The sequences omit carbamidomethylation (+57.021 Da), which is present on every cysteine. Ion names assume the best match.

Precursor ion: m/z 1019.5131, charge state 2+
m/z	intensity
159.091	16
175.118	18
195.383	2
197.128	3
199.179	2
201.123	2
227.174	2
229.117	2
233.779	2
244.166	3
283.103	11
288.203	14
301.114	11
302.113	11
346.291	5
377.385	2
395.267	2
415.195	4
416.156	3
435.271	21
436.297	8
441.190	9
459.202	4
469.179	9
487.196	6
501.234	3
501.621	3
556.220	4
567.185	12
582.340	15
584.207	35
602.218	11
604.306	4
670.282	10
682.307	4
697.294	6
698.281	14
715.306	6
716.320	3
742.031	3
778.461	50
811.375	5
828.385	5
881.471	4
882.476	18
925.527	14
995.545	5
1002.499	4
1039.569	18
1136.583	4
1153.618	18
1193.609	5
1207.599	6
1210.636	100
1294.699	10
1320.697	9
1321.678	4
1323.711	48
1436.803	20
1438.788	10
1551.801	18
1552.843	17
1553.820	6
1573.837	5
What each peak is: 175.118 = y(1), 288.203 = y(2), 435.271 = y(3), 582.340 = y(4), 778.461 = y(6), 925.527 = y(7), 1039.569 = y(8), 1153.618 = y(9), 1210.636 = y(10), 1323.711 = y(11), 1436.803 = y(12), 301.114 = b(3), 487.196 = b(4), 602.218 = b(5), 715.306 = b(6), 828.385 = b(7), 1136.583 = y(9)-NH3, 1193.609 = y(10)-NH3, 283.103 = b(3)-H2O, 469.179 = b(4)-H2O, 584.207 = b(5)-H2O, 697.294 = b(6)-H2O, 698.281 = b(6)-NH3, 197.128 = internal PV, 199.179 = internal LL-CO, 201.123 = internal DL-CO, 227.174 = internal LL, 229.117 = internal DL, 302.113 = internal WD, 415.195 = internal WDL, 416.156 = internal NWD, 159.091 = Imm-W
Candidates, best first:
  EGNWDLLGNNFPVFFIR [confident, 99%]
Modifications: none
Formula: C97H136N24O25
Monoisotopic mass: 2037.0108 Da
Share of listed intensity explained: 71%
Bonds covered: 13 of 16
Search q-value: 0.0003
Observed mass: 2037.012 Da

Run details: The sample derives from Musa AAB Group. The sample: material: fruit pulp; extract: phenol extraction, ammonium acetate precipitation, tryptic digest. Peptides were generated by digestion with trypsin. Data were collected on Q Exactive.